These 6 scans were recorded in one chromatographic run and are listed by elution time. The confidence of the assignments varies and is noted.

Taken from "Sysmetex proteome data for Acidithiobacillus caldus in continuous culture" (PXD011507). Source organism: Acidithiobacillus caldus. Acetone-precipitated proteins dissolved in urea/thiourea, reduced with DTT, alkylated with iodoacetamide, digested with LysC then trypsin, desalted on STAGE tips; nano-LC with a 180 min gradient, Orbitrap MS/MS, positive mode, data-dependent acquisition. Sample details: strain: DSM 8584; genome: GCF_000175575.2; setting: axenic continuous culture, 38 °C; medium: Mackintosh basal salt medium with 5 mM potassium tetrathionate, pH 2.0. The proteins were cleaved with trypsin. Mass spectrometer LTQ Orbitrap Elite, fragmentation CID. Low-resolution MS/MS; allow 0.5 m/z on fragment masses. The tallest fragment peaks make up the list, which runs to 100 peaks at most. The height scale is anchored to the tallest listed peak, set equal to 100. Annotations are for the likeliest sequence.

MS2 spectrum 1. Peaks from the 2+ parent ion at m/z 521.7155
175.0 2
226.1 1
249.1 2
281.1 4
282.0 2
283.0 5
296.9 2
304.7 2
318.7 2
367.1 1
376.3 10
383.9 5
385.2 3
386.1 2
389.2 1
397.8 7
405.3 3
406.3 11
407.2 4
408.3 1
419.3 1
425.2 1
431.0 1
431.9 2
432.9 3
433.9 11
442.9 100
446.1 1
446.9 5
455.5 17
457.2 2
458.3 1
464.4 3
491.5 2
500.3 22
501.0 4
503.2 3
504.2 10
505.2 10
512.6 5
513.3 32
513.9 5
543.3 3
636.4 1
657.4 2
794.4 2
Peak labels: -
Best hit: no confident match

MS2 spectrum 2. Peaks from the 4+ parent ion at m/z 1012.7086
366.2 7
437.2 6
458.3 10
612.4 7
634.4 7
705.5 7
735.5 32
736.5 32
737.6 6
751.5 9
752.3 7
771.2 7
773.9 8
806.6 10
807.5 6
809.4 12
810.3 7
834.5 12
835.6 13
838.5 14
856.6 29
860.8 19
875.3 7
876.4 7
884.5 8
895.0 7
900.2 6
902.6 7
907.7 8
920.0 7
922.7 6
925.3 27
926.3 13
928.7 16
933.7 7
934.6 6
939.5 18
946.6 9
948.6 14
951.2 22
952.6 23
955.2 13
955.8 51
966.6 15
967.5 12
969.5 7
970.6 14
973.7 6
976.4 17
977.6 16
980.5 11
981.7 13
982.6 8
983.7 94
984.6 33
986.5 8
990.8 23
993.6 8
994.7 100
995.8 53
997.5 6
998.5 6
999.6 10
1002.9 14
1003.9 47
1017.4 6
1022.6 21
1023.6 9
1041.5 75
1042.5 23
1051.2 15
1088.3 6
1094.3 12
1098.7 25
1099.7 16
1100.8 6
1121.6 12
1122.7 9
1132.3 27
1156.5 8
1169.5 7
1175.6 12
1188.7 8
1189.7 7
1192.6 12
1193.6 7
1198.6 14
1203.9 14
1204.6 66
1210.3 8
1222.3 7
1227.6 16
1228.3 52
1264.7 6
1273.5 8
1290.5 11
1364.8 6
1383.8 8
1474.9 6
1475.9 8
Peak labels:
y6: 634.4
y7: 705.5
y8: 806.6
y10: 1022.6
y11: 1121.6
y12: 1192.6
y14: 1364.8
y15 2+: 751.5
y17 2+: 884.5
y25 3+: 860.8
y28 3+: 955.8
b3: 366.2
b4: 437.2
b9: 998.5
y4-H2O: 458.3
y12-NH3: 1175.6
y37 3+ or b24 2+: 1273.5
y25 2+ or y13-NH3: 1290.5
y8 isotope: 807.5
y10 isotope: 1023.6
y11 isotope: 1122.7
y12 isotope: 1193.6
Best hit: DLHASEDETPSVGEGPDAERSVHEHGDAVSETAASEATR as its M+2 isotope [secure]
Source protein: Uncharacterized protein (BAE27_11745, A0A1E7YKJ9)
Species: Acidithiobacillus caldus

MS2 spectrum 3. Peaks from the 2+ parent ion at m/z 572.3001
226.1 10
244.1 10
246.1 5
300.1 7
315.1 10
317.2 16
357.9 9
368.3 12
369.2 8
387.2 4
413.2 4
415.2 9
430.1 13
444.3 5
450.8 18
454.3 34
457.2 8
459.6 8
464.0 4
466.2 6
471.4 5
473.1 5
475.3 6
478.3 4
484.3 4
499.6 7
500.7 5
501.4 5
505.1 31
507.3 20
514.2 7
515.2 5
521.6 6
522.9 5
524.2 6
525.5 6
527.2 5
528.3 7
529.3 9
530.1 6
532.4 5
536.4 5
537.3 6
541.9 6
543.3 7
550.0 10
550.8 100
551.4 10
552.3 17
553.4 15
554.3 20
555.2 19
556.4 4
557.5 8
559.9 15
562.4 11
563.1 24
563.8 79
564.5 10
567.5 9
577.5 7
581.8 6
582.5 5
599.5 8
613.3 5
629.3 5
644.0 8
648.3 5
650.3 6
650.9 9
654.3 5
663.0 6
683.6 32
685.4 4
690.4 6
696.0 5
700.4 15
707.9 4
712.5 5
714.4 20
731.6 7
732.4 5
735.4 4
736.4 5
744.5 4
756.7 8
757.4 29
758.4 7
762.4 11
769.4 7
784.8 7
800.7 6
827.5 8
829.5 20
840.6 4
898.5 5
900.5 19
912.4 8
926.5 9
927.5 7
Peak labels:
y2: 246.1
y3: 317.2
y4: 454.3
y5: 567.5
y6: 714.4
y6 2+: 357.9
y7: 829.5
y7 2+: 415.2
y8: 900.5
y8 2+: 450.8
y9 2+: 507.3
b2: 244.1
b3: 315.1
b4: 430.1
b6: 690.4
b7: 827.5
b8: 898.5
b2-H2O: 226.1
precursor-H2O 2+: 563.8
Best hit: (carb)-SLADFIHAAR [probable]

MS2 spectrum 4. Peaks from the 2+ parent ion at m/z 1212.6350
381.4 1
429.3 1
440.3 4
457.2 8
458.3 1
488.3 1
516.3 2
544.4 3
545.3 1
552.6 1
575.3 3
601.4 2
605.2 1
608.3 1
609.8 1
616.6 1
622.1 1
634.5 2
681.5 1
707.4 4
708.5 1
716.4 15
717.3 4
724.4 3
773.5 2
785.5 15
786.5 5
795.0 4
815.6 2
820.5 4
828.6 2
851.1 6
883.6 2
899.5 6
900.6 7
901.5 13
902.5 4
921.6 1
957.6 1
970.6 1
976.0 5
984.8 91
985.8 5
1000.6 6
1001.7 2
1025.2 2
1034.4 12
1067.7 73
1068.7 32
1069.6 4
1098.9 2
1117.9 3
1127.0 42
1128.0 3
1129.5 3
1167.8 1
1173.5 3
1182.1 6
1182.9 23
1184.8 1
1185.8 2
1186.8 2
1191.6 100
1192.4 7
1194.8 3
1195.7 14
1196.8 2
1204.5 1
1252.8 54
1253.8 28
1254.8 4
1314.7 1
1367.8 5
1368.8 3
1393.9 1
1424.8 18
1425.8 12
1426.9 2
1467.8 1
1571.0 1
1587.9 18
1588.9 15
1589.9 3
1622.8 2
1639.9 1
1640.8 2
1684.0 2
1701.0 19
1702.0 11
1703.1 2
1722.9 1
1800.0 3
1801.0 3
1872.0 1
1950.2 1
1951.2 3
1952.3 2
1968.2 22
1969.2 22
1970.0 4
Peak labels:
y4: 488.3
y5: 575.3
y7: 785.5
y8: 899.5
y9: 970.6
y10: 1067.7
y11: 1195.7
y12: 1252.8
y13: 1367.8
y14: 1424.8
y15: 1587.9
y16: 1701.0
y16 2+: 851.1
y17: 1800.0
y17 2+: 900.6
y19: 1968.2
y19 2+: 984.8
y20 2+: 1034.4
y22 2+: 1127.0
b4: 457.2
b7: 724.4
b9: 1000.6
b16: 1639.9
y19-NH3: 1951.2
b4-NH3: 440.3
b7-NH3: 707.4
b8-NH3: 820.5
b4 isotope: 458.3
b7-NH3 isotope: 708.5
y7 isotope: 786.5
b9 isotope: 1001.7
y10 isotope: 1068.7
y11 isotope: 1196.8
y12 isotope: 1253.8
y13 isotope: 1368.8
y14 isotope: 1425.8
y15 isotope: 1588.9
y16 isotope: 1702.0
y17 isotope: 1801.0
y19-NH3 isotope: 1952.3
y19 isotope: 1969.2
Best hit: (carb)-EGQVPAVLYGDGKPANPLSLEAR [probable]
Source protein: Large ribosomal subunit protein bL25 (rplY, A0A1E7YQ68)
Species: Acidithiobacillus caldus

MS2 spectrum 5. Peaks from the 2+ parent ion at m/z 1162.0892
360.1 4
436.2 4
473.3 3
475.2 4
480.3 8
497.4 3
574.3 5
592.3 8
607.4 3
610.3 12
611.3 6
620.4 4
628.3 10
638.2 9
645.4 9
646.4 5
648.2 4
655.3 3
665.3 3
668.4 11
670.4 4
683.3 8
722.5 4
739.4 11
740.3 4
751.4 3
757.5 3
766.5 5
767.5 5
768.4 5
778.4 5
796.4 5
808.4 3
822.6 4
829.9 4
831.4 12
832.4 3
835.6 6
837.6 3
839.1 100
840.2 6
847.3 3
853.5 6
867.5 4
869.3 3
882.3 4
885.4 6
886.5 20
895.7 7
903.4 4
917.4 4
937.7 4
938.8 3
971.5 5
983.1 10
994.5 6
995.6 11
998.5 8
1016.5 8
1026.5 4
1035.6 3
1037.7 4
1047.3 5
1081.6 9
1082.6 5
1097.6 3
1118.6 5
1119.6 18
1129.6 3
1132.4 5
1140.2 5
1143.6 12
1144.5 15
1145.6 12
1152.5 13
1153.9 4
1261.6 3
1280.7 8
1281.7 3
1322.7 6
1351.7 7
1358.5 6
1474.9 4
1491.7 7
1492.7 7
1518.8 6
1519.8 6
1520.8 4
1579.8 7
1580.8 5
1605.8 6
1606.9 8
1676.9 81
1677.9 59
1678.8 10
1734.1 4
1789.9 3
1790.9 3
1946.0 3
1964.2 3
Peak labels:
y6: 822.6
y10: 1322.7
y12: 1518.8
y13: 1605.8
y14: 1676.9
y14 2+: 839.1
y15 2+: 867.5
b6: 645.4
y17-H2O: 1946.0
b6-NH3: 628.3
b9-H2O: 882.3
a10: 971.5
y12 isotope: 1519.8
y14 isotope: 1677.9
Best hit: EVEMVGASPVMQQIYQDIRK as its M+2 isotope [probable]

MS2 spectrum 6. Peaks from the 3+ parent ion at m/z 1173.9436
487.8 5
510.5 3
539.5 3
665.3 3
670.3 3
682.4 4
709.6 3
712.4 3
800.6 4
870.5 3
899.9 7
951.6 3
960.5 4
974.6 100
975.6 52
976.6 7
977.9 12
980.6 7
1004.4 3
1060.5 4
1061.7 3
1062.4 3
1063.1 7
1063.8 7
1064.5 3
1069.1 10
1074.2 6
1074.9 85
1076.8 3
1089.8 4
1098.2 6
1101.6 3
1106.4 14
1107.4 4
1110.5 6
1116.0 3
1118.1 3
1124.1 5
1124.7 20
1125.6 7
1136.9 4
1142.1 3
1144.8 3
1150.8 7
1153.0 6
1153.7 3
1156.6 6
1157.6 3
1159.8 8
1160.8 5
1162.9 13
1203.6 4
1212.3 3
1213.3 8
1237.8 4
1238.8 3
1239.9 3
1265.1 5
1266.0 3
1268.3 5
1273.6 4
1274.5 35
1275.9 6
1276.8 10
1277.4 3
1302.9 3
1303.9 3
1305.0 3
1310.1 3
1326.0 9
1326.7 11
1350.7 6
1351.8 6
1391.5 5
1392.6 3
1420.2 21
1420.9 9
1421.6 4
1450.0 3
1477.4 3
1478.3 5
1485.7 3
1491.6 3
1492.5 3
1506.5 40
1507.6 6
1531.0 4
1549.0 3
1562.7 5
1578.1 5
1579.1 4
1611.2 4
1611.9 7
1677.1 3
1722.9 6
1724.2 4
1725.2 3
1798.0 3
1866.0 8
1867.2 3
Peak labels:
y10: 974.6
y12: 1203.6
y18: 1798.0
y19 2+: 977.9
y22 2+: 1106.4
y23 2+: 1162.9
y24 2+: 1212.3
y26 2+: 1326.0
y28 2+: 1420.2
y29 2+: 1477.4
b7: 682.4
b9: 870.5
b17: 1722.9
y10 isotope: 975.6
Best hit: LGEPLGN(deam)GMVQVLSGLRPGEIVVNDPPAGIGSGYR [favoured]